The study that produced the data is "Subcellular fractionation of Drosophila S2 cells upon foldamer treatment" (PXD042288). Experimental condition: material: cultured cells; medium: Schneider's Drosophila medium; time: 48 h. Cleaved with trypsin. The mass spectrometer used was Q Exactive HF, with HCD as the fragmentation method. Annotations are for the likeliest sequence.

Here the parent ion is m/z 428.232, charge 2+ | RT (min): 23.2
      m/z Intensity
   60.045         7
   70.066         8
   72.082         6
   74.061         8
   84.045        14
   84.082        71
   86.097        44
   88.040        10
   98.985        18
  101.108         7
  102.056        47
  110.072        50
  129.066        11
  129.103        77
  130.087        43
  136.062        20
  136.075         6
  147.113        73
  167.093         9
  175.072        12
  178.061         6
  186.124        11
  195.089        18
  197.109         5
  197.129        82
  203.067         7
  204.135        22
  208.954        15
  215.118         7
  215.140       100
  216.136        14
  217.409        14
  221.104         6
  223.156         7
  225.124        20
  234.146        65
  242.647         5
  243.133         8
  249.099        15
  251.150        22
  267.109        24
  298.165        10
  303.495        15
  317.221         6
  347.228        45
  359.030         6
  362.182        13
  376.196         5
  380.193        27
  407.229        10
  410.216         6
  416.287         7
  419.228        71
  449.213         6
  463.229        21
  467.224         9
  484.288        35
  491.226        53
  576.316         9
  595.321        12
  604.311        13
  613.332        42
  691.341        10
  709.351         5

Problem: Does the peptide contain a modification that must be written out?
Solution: None.

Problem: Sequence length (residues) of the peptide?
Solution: 7 amino acid residues.

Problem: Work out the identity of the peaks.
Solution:
m/z 147.113: y1 +K
m/z 234.146: y2 +S
m/z 347.228: y3 +L
m/z 484.288: y4 +H
m/z 242.647: y4^2
m/z 613.332: y5 +E
m/z 243.133: b2 +EI
m/z 709.351: b6
m/z 129.103: y1-18
m/z 130.087: y1-17
m/z 216.136: y2-18
m/z 595.321: y5-18
m/z 298.165: y5-18^2
m/z 225.124: b2-18
m/z 491.226: b4-18
m/z 604.311: b5-18
m/z 691.341: b6-18
m/z 102.056: a1
m/z 215.140: a2
m/z 419.228: parent-18^2
m/z 223.156: internal-HL-28
m/z 249.099: internal-EH-18
m/z 251.150: internal-HL
m/z 267.109: internal-EH
m/z 362.182: internal-IEH-18
m/z 380.193: internal-IEH
m/z 467.224: internal-EHLS
m/z 60.045: imm(S)
m/z 84.045: imm(E-18)
m/z 84.082: imm(K-17)
m/z 86.097: imm(L/I)
m/z 101.108: imm(K)
m/z 110.072: imm(H)

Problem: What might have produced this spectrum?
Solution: EIEHLSK, probability 99%